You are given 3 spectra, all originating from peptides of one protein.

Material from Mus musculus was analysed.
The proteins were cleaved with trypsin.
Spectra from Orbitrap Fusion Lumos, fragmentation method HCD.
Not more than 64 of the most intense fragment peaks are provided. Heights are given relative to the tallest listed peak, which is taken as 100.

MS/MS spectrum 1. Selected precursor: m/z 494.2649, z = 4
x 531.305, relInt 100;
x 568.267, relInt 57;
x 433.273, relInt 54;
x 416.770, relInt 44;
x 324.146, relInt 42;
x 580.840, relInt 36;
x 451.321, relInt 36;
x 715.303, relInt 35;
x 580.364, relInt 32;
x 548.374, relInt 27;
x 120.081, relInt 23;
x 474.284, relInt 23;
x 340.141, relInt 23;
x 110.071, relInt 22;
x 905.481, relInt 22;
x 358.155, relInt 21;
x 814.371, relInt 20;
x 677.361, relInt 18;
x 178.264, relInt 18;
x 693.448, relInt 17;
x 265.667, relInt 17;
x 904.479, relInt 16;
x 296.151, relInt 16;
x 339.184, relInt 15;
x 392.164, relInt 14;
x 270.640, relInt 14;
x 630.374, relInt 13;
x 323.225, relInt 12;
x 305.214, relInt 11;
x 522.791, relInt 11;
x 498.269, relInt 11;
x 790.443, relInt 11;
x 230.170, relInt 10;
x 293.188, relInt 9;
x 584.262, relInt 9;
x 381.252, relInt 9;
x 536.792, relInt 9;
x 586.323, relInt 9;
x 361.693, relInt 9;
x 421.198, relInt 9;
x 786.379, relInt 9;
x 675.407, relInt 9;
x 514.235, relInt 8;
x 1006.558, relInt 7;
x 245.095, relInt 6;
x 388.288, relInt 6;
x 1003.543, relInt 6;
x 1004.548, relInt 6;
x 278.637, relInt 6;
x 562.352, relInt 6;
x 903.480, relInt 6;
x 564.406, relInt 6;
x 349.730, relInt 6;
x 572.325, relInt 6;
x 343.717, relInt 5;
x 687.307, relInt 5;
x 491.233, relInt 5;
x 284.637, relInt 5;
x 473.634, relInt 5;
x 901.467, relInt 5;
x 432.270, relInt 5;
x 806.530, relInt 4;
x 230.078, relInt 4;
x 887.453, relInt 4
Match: HWPFM(+15.99)VVNDAGRPK(+304.21)
Confidence: confident, 98%
Fragment matches: 110.07 is imm H; 120.08 is imm F; 230.08 is ND internal; 284.64 is b4++; 296.15 is a2; 305.21 is whole tag; 324.15 is b2; 358.16 is b5++; 381.25 is y4++; 392.16 is PFM(+15.99) internal; 416.77 is y5++; 421.20 is b3; 451.32 is y1; 474.28 is y6++; 491.23 is PFM(+15.99)V internal; 522.79 is y7-NH3++; 531.31 is y7++; 548.37 is y2; 568.27 is b4; 572.33 is y8-NH3++; 580.84 is y8++; 630.37 is y9++; 687.31 is a5; 715.30 is b5; 786.38 is a6; 814.37 is b6

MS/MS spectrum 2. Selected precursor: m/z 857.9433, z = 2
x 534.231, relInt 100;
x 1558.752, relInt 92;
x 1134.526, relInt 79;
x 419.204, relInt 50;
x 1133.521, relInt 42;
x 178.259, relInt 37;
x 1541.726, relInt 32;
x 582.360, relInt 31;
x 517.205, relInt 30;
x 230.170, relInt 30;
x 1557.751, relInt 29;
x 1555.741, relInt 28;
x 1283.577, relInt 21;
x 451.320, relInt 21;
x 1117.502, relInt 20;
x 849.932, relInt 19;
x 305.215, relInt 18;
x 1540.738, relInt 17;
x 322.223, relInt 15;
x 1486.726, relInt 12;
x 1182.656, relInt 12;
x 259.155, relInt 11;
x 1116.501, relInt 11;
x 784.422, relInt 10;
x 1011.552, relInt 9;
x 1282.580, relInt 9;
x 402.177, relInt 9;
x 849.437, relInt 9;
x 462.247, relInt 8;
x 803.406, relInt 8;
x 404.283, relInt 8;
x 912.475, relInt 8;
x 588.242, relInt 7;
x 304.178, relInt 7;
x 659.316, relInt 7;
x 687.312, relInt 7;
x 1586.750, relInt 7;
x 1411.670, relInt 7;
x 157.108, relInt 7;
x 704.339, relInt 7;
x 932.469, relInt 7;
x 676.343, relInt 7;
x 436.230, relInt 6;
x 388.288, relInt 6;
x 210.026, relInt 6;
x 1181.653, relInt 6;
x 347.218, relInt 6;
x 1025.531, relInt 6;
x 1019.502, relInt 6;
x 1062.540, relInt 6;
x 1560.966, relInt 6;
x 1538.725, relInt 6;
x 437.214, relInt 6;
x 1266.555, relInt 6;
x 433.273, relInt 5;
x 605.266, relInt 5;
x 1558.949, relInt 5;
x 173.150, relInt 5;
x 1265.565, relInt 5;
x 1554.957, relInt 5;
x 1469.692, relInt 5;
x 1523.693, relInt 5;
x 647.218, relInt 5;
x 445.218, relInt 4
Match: RFDDAVVQSDMK(+304.21)
Confidence: confident, 99%
Fragment matches: 304.18 is b2; 305.22 is whole tag; 402.18 is b3-NH3; 419.20 is b3; 451.32 is y1; 517.21 is b4-NH3; 534.23 is b4; 582.36 is y2; 588.24 is b5-NH3; 605.27 is b5; 676.34 is a6; 687.31 is b6-NH3; 704.34 is b6; 784.42 is y4; 803.41 is b7; 849.44 is precursor-NH3++; 912.48 is y5; 1011.55 is y6; 1116.50 is b10-NH3; 1133.52 is b10; 1181.65 is y8

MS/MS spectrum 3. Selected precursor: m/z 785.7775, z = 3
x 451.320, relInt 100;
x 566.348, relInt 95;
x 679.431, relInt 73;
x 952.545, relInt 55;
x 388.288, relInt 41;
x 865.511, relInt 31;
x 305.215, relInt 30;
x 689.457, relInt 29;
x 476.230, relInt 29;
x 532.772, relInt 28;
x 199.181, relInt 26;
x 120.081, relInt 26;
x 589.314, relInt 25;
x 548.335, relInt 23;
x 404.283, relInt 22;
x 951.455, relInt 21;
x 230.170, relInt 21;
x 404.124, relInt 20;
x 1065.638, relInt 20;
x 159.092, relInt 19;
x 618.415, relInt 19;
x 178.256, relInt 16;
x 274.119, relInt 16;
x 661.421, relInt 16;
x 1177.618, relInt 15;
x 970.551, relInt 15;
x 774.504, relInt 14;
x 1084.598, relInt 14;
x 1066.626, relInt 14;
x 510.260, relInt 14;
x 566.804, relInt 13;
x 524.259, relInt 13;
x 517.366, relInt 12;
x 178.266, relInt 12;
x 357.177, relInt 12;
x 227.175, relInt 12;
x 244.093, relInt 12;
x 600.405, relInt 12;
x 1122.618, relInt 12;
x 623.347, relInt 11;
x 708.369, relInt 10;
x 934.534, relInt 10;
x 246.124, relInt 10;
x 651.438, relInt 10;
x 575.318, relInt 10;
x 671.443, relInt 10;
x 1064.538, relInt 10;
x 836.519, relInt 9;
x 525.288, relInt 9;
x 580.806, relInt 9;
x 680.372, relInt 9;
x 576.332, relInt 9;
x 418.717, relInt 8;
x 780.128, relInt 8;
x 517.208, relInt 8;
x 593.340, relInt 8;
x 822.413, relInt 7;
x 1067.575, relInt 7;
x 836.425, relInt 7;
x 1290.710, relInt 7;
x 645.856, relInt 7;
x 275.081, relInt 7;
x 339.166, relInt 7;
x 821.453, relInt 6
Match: ILDK(+304.21)C(+57.02)NEIISWLDK(+304.21)
Confidence: confident, 99%
Fragment matches: 159.09 is imm W; 199.18 is a2; 227.18 is b2; 244.09 is NE internal; 246.12 is SW-CO internal; 274.12 is SW internal; 275.08 is C(+57.02)N internal; 305.22 is whole tag; 339.17 is NEI-H2O internal; 357.18 is NEI internal; 404.12 is C(+57.02)NE internal; 451.32 is y1; 517.21 is C(+57.02)NEI internal; 548.34 is y2-H2O; 566.35 is y2; 580.81 is b7-NH3++; 589.31 is b7++; 593.34 is K(+304.21)C(+57.02) internal; 645.86 is b8++; 661.42 is y3-H2O; 679.43 is y3; 708.37 is DK(+304.21)C(+57.02) internal; 774.50 is b4; 821.45 is LDK(+304.21)C(+57.02) internal; 822.41 is DK(+304.21)C(+57.02)N internal; 836.43 is K(+304.21)C(+57.02)NE internal; 865.51 is y4; 934.53 is b5; 952.55 is y5; 1177.62 is b7; 1290.71 is b8

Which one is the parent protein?
Heat shock cognate 71 kDa protein (Hspa8, P63017).

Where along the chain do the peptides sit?
RFDDAVVQSDMK (77-88), HWPFMVVNDAGRPK (89-102), ILDKCNEIISWLDK (570-583).

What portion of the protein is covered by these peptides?
The protein has 646 residues and they cover 40 of them (6%).